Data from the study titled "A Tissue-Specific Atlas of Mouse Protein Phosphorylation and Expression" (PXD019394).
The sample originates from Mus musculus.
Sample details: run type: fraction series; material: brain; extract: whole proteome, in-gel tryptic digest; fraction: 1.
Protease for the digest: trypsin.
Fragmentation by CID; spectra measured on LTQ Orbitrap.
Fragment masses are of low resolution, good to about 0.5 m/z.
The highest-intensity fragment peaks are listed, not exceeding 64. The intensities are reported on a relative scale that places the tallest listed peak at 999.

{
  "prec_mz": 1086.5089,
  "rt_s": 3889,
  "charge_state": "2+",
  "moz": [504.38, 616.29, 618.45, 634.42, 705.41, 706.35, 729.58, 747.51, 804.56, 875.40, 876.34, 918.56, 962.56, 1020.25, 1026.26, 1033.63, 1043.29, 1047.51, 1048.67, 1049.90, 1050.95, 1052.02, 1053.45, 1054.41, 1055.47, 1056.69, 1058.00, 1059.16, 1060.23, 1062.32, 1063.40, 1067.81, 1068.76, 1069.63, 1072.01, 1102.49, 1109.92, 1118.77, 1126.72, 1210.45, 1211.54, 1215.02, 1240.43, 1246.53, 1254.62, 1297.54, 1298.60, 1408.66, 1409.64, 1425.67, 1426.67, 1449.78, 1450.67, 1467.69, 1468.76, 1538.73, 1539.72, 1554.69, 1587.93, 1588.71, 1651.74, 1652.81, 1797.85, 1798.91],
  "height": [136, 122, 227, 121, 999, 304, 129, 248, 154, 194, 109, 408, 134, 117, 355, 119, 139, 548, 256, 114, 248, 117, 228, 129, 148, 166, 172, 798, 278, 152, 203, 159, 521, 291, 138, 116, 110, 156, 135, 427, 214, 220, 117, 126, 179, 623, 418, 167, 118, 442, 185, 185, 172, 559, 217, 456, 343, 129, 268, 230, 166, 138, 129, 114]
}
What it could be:
- EYEVLLQSYENVSNEAER (prob. 99%)
PTMs: none | Formula: C93H142N24O36 | Mass error: +0.6 ppm | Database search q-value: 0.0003 | Taxon: Mus musculus | Measured neutral mass: 2171.003 Da | Order taken from the database: E1-L5, A16-R18
Fragment ions: 705.41 = y6, 1297.54 = y11, 1467.69 = b12, 1047.51 = y9, 1538.73 = y13, 1425.67 = y12, 1210.45 = y10, 1298.60 = y11 iso1, 918.56 = y8, 1539.72 = y13 iso1, 706.35 = y6 iso1, 1048.67 = y9 iso1, 747.51 = b6, 618.45 = y5, 1468.76 = b12 iso1, 1211.54 = y10 iso1, 875.40 = b7, 1426.67 = y12 iso1, 1449.78 = b12-H2O, 1254.62 = b10, 1408.66 = y12-NH3, 1651.74 = y14 or b14-NH3, 804.56 = y7, 504.38 = y4, 962.56 = b8, 1797.85 = b15, 1554.69 = b13, 729.58 = b6-H2O, 616.29 = b5-H2O, 634.42 = b5, 1409.64 = y12-NH3 iso1, 1798.91 = b15 iso1, 876.34 = b7 iso1